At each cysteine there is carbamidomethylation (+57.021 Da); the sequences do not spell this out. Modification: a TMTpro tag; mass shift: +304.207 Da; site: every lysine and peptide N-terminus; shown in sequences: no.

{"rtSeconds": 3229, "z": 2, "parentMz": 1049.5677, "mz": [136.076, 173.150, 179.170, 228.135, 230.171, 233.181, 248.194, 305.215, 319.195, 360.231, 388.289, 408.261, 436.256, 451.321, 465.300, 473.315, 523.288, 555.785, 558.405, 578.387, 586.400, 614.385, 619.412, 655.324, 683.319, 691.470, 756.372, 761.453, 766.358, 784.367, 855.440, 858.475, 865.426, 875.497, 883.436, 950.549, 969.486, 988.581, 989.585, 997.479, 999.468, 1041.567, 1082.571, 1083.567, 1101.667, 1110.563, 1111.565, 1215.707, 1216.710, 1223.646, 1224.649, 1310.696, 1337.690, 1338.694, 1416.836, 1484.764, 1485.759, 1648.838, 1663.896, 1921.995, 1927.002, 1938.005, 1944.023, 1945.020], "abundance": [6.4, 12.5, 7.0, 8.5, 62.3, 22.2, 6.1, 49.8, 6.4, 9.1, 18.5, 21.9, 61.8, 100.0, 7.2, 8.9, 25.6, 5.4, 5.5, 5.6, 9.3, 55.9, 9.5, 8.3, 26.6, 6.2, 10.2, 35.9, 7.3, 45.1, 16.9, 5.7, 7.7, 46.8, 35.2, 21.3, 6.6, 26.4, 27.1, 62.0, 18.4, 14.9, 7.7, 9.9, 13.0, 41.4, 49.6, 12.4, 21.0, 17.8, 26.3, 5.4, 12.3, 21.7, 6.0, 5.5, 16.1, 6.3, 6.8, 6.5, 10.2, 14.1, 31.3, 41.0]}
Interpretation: MSCTVNLLNFYK
How sure: near certain, 99%
Other contenders: none found
Formula: C82[13C]14H154N18[15N]4O25S2
Theoretical neutral mass: 2097.1248 Da
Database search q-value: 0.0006
Organism: Homo sapiens
Observed mass: 2097.121 Da
Order taken from the database: none
Interpreted peaks: 136.076 [imm Y] | 228.135 [internal NL] | 305.215 [intact tag] | 408.261 [a1] | 436.256 [b1] | 451.321 [y1] | 523.288 [b2] | 614.385 [y2] | 655.324 [a3] | 683.319 [b3] | 756.372 [a4] | 761.453 [y3] | 766.358 [b4-H2O] | 784.367 [b4] | 855.440 [a5] | 858.475 [y4-NH3] | 865.426 [b5-H2O] | 875.497 [y4] | 883.436 [b5] | 969.486 [a6] | 988.581 [y5] | 989.585 [y5 isotope] | 997.479 [b6] | 1082.571 [a7] | 1083.567 [a7 isotope] | 1101.667 [y6] | 1110.563 [b7] | 1111.565 [b7 isotope] | 1215.707 [y7] | 1223.646 [b8] | 1224.649 [b8 isotope] | 1337.690 [b9] | 1484.764 [b10]

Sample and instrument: Origin (species): Homo sapiens. Proteolysis: trypsin. Measured on Q Exactive HF (HCD).